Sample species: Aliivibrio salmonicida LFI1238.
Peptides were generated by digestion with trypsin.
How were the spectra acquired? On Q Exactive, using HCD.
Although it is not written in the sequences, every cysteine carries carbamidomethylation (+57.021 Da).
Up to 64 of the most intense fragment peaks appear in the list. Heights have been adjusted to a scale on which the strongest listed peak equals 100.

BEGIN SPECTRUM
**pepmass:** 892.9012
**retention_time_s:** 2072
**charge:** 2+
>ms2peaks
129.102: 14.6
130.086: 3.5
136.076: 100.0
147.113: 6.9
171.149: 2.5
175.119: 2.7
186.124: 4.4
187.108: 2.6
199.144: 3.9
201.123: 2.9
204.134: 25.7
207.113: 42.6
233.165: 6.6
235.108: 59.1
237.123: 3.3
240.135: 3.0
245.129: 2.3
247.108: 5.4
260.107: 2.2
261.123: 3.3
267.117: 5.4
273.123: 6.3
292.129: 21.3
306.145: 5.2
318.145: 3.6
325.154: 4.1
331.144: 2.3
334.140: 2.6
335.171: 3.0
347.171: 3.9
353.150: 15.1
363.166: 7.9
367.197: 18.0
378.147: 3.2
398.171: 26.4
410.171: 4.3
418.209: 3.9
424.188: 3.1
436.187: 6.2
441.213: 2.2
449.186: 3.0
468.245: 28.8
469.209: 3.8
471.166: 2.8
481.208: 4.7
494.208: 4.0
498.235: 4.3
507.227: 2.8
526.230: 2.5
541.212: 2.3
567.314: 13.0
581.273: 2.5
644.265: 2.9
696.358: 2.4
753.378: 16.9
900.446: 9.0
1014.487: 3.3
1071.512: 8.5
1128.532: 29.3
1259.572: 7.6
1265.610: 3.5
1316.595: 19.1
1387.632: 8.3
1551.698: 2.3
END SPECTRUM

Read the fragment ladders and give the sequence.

Precursor: m/z 892.9012; charge: 2+; neutral mass: 1783.788 Da.

y ions, from the C-terminus, starting at water plus a proton (19.018):
y1 147.113: +128.095 = K
y2 204.134: +57.021 = G
y3 367.197: +163.063 = Y
y4 468.245: +101.048 = T
y5 567.314: +99.069 = V
y6 696.358: +129.044 = E
y7 753.378: +57.020 = G
y8 900.446: +147.068 = F
y9 1014.487: +114.041 = N
y10 1071.512: +57.025 = G
y11 1128.532: +57.020 = G
y12 1259.572: +131.040 = M
y13 1316.595: +57.023 = G
y14 1387.632: +71.037 = A
Between the last y ion and the whole peptide (MH+): 397.16 = a gap, left open

b series, N-terminal end first, starting from the mass of a proton (1.007):
b2 235.108: +234.101 = a gap that could be A + Y, or F + S, or H + P
b3 398.171: +163.063 = Y
b4 469.209: +71.038 = A
b5 526.230: +57.021 = G

Putting the steps together: (234.101 Da)YAGMGGNFGEVTYGK. This is not a full sequence.

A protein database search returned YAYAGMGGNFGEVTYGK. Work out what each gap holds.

234.101 = YA (calculated 234.100)
The peptide's calculated mass is 1783.788 Da.

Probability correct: 99%
Ions assigned: y1-H2O = 129.102; y1-NH3 = 130.086; immonium Y = 136.076; y1 = 147.113; y2-H2O = 186.124; y2-NH3 = 187.108; internal-VT = 201.123; y2 = 204.134; a2 = 207.113; b2 = 235.108; internal-AGM = 260.107; internal-YAG = 292.129; internal-AYA = 306.145; internal-FGE = 334.140; internal-AYAG = 363.166; y3 = 367.197; b3 = 398.171; a4 = 441.213; y4 = 468.245; b4 = 469.209; a5 = 498.235; b5 = 526.230; y5 = 567.314; y6 = 696.358; y7 = 753.378; y8 = 900.446; y9 = 1014.487; y10 = 1071.512; y11 = 1128.532; y12 = 1259.572; y13 = 1316.595; y14 = 1387.632